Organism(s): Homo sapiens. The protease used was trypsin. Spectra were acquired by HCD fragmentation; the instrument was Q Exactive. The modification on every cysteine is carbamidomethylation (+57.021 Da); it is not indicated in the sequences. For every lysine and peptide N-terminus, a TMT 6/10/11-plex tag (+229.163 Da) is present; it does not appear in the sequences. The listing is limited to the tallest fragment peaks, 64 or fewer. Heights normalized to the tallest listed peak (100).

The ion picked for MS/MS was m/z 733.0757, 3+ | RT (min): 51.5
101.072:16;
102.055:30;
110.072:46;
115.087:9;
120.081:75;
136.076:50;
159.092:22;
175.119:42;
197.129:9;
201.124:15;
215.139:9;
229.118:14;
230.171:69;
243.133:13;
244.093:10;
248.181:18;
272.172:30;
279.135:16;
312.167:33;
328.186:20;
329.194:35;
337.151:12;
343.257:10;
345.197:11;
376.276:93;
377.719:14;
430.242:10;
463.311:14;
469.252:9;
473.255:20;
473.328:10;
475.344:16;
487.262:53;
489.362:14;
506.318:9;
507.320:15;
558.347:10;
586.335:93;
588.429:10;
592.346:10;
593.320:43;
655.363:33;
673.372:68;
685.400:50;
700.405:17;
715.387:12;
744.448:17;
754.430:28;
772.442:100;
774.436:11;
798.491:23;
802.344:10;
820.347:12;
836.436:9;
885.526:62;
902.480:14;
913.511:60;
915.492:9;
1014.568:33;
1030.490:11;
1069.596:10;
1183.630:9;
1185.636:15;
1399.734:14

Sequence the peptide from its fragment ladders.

Taking the precursor at m/z 733.0757 with its charge of 3+, we get a neutral mass of 2196.205 Da.

The y series goes from the C-terminus, and its starting value is water plus a proton (19.018):
y1 175.119: +156.101 = R
y3 329.194: +154.075 = a gap consistent with G + P
y4 430.242: +101.048 = T
y5 487.262: +57.020 = G
y7 685.400: +198.138 = a mass that would fit V + V
y8 798.491: +113.091 = L/I
y9 913.511: +115.020 = D
y? 1069.596: +156.085 = a gap consistent with R, or G + V
Going from the last y ion to the whole peptide (MH+): 1127.62 = a gap (residues unknown)

b ladder as read from the N-terminus, with a proton (1.007) as the base:
b1 345.197: +344.190 = D with the terminal +229.16
b2 473.255: +128.058 = Q
b3 586.335: +113.080 = L/I
b4 673.372: +87.037 = S
b5 772.442: +99.070 = V
b6 885.526: +113.084 = L/I
b7 1014.568: +129.042 = E
b9 1185.636: +171.068 = a gap consistent with G + N
b11 1399.734: +214.098 = a gap consistent with D + V

The complement of y 1069.596 lies 114.06 from b 1014.568: N
The complement of y 1069.596 lies 57.01 from b 1185.636: G
The complement of y 913.511 lies 99.07 from b 1185.636: V

That gives DQLSVLENGVDL(198.138 Da)GT(154.075 Da)R; these steps do not settle the rest. Read L as L or I.

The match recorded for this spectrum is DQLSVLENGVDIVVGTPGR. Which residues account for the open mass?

198.138 = VV (calculated 198.137)
154.075 = PG (calculated 154.074)
Total: 2196.195 Da calculated, 2196.205 Da from the precursor.

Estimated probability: 99%
Fragment ions: immonium Q = 101.072 | immonium E = 102.055 | y1 = 175.119 | int LS = 201.124 | int LE-CO = 215.139 | int DI = 229.118 | intact tag = 230.171 | int LE = 243.133 | int EN = 244.093 | y3-NH3 = 312.167 | int VDI = 328.186 | y3 = 329.194 | b1 = 345.197 | y4 = 430.242 | y5-H2O = 469.252 | b2 = 473.255 | y5 = 487.262 | a3 = 558.347 | b3 = 586.335 | b4-H2O = 655.363 | b4 = 673.372 | y7 = 685.400 | a5 = 744.448 | b5-H2O = 754.430 | b5 = 772.442 | y8 = 798.491 | b6 = 885.526 | y9 = 913.511 | b7 = 1014.568 | y11 = 1069.596 | b9 = 1185.636 | b11 = 1399.734